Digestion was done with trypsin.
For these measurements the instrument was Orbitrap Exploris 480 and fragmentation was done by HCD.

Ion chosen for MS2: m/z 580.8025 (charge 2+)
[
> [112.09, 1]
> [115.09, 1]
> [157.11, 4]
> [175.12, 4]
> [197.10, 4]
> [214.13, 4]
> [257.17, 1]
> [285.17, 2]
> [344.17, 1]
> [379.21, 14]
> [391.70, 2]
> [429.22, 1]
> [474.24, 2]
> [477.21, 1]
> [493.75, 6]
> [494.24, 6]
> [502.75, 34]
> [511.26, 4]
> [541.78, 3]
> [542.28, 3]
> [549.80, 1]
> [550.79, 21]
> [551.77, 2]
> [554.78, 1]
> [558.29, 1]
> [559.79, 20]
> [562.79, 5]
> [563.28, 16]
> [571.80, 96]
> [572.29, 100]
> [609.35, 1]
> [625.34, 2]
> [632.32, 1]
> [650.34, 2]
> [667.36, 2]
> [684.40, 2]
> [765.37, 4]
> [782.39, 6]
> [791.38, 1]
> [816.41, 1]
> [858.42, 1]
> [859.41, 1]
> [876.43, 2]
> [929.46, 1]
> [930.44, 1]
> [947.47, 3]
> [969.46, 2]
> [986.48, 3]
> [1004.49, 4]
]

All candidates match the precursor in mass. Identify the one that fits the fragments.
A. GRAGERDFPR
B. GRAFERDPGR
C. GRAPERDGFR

C (GRAPERDGFR). Matching the b and y ions to the spectrum gives 8 for A, 9 for B and 15 for C.

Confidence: near certain
Fragment annotation:
m/z 112.09: immonium R-NH3
m/z 157.11: y1-H2O+
m/z 175.12: y1+
m/z 197.10: b2-NH3+
m/z 214.13: b2+
m/z 257.17: a3+
m/z 285.17: b3+
m/z 379.21: y3+
m/z 391.70: b7++
m/z 474.24: y8++
m/z 477.21: y4-NH3+
m/z 493.75: b9++
m/z 494.24: y4+
m/z 511.26: b5+
m/z 571.80: p-H2O++
m/z 572.29: p-NH3++
m/z 632.32: y5-H2O+
m/z 650.34: y5+
m/z 667.36: b6+
m/z 765.37: b7-NH3+
m/z 782.39: b7+
m/z 858.42: y7-H2O+
m/z 859.41: y7-NH3+
m/z 876.43: y7+
m/z 929.46: y8-H2O+
m/z 930.44: y8-NH3+
m/z 947.47: y8+
m/z 969.46: b9-NH3+
m/z 986.48: b9+